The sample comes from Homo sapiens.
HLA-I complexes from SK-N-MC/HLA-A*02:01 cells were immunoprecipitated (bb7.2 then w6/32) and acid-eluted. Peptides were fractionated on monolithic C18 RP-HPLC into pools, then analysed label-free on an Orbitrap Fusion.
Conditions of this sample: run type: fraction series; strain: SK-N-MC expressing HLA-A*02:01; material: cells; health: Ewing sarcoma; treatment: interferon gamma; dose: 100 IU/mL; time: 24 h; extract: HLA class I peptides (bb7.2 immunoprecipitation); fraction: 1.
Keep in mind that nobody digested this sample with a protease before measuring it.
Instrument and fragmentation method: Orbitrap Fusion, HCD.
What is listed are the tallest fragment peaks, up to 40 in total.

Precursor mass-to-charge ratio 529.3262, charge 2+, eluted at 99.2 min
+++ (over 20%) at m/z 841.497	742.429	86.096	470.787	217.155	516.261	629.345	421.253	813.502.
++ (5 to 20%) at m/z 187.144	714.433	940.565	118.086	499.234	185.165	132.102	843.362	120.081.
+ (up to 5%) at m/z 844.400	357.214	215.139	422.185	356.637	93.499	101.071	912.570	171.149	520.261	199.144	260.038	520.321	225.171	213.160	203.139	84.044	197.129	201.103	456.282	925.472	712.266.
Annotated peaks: y1 at 118.086, y2 at 217.155, b4 at 516.261, b5 at 629.345, b6 at 742.429, b7 at 841.497, b7++ at 421.253, b8 at 940.565, b8++ at 470.787, y2-H2O at 199.144, b4-NH3 at 499.234, a6 at 714.433, a7 at 813.502, a8 at 912.570, p-H2O++ at 520.321, LV-CO internal at 185.165, LV internal at 213.160, Imm-L/I at 86.096
Candidate: RIMDLLVVV
Match probability: 0.99
PTMs: none; Formula: C48H88N12O12S; Share of listed intensity explained: 81%; Source protein: TOM1-like protein 1 (TOM1L1, O75674); Residues: 252-260; Observed mass: 1056.638 Da; Stretches of unproven order: R1-D4